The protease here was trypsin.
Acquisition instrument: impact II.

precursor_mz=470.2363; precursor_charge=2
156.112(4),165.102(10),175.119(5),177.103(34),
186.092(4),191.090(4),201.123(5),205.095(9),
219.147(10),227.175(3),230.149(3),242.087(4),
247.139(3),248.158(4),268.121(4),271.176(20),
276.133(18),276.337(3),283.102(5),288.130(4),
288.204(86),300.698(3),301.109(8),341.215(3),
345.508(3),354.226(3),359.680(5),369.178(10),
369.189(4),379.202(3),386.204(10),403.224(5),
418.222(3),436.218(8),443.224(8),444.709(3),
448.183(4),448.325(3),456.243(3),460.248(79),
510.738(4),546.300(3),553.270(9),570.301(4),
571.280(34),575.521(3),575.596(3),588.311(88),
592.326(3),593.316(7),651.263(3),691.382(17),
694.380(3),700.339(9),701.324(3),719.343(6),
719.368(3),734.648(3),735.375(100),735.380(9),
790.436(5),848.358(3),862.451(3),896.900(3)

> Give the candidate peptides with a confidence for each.
GFFQGDIR (99%)

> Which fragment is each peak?
175.119 y1 | 177.103 a2 | 205.095 b2 | 271.176 y2-NH3 | 276.133 int FQ | 288.204 y2 | 359.680 y6-NH3++ | 386.204 y3-NH3 | 403.224 y3 | 443.224 y4-NH3 | 448.183 int FQGD | 460.248 y4 | 570.301 y5-H2O | 571.280 y5-NH3 | 588.311 y5 | 735.380 y6

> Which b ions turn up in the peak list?
b2.

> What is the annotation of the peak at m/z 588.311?
The peak at m/z 588.311 comes from y5, that is, the last 5 residues (QGDIR), charge 1+.